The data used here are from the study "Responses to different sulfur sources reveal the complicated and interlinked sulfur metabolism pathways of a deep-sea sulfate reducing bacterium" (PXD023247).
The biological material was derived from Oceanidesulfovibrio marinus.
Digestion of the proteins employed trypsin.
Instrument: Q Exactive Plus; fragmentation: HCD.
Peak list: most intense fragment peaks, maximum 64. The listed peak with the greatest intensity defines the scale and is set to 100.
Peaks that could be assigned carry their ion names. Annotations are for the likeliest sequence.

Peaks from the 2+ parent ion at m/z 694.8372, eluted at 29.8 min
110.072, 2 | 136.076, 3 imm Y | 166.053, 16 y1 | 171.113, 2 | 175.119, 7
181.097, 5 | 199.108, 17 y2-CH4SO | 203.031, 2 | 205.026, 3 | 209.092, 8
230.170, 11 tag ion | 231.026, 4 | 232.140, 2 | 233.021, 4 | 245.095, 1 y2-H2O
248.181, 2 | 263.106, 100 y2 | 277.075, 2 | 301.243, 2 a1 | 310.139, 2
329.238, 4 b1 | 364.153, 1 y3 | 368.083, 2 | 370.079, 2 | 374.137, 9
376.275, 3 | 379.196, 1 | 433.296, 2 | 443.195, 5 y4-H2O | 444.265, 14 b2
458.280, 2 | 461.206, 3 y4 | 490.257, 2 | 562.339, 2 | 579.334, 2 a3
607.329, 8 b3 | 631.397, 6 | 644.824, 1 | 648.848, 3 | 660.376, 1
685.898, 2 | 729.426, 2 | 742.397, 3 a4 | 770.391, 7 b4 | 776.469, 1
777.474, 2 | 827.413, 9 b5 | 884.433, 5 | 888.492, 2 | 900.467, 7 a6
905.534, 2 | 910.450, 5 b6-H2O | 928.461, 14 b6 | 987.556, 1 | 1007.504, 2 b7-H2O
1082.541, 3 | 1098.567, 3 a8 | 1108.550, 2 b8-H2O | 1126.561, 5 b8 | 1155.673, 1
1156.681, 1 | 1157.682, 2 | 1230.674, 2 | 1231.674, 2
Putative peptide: [TMT6plex]-VDYYGTPTPM[Oxidation]
Confidence: 99%
Formula: C60[13C]4H94N11[15N]O20S
Precursor mass error: +4.7 ppm
Share of listed intensity explained: 69%
Backbone bonds with an ion: 9 of 9
Precursor neutral mass: 1387.660 Da
Residues whose order the peaks leave open: none